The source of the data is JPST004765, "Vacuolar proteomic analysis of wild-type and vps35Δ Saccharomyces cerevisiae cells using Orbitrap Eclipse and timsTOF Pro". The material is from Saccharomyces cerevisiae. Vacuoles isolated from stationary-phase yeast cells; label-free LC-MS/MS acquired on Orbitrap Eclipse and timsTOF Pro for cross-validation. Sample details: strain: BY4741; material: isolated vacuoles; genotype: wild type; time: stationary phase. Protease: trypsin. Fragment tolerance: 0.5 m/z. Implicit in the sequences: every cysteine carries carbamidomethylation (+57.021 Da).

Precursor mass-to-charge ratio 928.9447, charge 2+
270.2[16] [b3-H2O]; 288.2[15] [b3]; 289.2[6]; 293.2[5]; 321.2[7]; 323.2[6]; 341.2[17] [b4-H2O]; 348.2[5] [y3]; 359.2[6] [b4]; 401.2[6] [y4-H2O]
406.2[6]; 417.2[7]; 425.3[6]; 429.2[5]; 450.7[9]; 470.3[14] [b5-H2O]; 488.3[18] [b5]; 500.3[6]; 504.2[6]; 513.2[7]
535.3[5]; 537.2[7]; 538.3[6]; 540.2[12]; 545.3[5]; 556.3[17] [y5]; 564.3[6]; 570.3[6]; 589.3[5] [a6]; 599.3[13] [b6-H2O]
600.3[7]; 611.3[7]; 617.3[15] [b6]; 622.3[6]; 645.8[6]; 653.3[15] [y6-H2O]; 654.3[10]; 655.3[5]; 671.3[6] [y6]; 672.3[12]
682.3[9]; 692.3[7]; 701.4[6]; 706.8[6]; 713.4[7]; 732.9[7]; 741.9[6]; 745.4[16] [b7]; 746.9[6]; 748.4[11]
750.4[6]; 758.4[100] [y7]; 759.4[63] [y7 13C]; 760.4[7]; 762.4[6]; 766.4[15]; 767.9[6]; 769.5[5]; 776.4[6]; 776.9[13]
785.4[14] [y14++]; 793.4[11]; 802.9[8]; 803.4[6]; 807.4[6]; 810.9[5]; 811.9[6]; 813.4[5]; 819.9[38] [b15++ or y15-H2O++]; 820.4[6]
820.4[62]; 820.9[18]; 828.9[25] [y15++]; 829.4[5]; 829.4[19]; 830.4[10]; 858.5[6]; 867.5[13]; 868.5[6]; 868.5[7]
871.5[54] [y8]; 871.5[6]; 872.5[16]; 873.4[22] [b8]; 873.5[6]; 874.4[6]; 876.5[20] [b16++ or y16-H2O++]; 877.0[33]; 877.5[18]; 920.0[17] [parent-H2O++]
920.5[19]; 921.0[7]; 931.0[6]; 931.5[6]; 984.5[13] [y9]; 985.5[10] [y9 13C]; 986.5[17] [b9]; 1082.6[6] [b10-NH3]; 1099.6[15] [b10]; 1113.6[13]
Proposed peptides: {"SLSAEEQQLLSDHAELS": "very strong, 99%"}
PTMs: none; Elemental formula: C77H125N21O32; Error: -2.7 ppm; Backbone bonds with an ion: 12 of 16; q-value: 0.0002; Organism: Saccharomyces cerevisiae; Peptide ends: one end was not made by the enzyme